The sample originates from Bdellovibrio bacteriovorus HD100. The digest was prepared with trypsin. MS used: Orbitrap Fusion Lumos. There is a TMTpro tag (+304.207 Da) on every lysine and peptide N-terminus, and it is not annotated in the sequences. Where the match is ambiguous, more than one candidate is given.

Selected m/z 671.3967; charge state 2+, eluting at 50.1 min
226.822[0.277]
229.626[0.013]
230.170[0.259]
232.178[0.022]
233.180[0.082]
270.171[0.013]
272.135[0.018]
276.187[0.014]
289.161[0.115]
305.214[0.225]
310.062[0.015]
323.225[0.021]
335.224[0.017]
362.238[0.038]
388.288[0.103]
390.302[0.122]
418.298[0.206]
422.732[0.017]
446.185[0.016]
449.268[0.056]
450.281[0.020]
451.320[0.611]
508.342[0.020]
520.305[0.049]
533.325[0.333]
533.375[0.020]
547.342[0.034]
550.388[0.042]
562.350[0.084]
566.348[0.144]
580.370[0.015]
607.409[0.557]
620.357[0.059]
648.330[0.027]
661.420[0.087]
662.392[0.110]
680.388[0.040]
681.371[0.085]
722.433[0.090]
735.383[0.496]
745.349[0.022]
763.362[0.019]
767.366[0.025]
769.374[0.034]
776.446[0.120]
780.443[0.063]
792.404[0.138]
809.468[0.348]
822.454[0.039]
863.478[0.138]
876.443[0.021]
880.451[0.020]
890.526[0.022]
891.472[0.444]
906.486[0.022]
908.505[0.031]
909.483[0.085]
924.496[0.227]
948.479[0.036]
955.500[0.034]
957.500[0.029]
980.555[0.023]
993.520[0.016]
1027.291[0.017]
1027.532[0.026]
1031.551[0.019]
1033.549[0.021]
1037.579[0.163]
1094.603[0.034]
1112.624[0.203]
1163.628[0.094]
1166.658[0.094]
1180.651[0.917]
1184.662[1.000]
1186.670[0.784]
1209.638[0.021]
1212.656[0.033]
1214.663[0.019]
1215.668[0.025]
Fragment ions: 305.214 is intact tag, 390.302 is a1, 418.298 is b1, 451.320 is y1, 533.325 is b2, 550.388 is y2, 607.409 is y3, 620.357 is b3, 662.392 is precursor-H2O++, 722.433 is y4, 735.383 is b4, 792.404 is b5, 809.468 is y5, 863.478 is a6, 891.472 is b6, 906.486 is y6-H2O, 924.496 is y6
Possible identities:
- LDSDGVK (prob. 0.99)
Calculated mass: 1340.7797 Da
Protein match: Isovaleryl-CoA dehydrogenase (Bd1201, Q6MNP2)
Position in protein: 356-362
Species: Bdellovibrio bacteriovorus
Residues the ladder does not order: none